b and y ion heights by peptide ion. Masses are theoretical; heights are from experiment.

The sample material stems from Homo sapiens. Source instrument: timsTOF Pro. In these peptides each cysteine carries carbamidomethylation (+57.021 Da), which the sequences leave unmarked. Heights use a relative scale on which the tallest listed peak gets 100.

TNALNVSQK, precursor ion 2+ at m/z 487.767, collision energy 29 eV
275.171 50 y2
287.135 32 b3
362.203 38 y3
461.272 53 y4
575.315 46 y5
688.399 35 y6
700.362 35 b7
759.436 100 y7
873.479 32 y8

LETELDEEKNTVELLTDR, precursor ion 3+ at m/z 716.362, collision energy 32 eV
243.134 76 b2
344.182 42 b3
391.194 58 y3
473.224 62 b4
504.278 43 y4
594.833 30 y10^2
617.362 38 y5
659.354 77 y11^2
701.335 28 b6
746.404 37 y6
781.389 58 y13^2
822.404 51 b14^2
830.378 31 b7
837.931 50 y14^2
845.473 100 y7
902.452 56 y15^2
946.520 48 y8
952.976 49 y16^2
1017.497 65 y17^2
1060.563 29 y9

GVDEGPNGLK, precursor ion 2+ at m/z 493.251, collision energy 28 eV
528.314 67 y5
555.241 38 b6
585.336 66 y6
669.284 48 b7
714.378 56 y7
829.405 100 y8
928.473 22 y9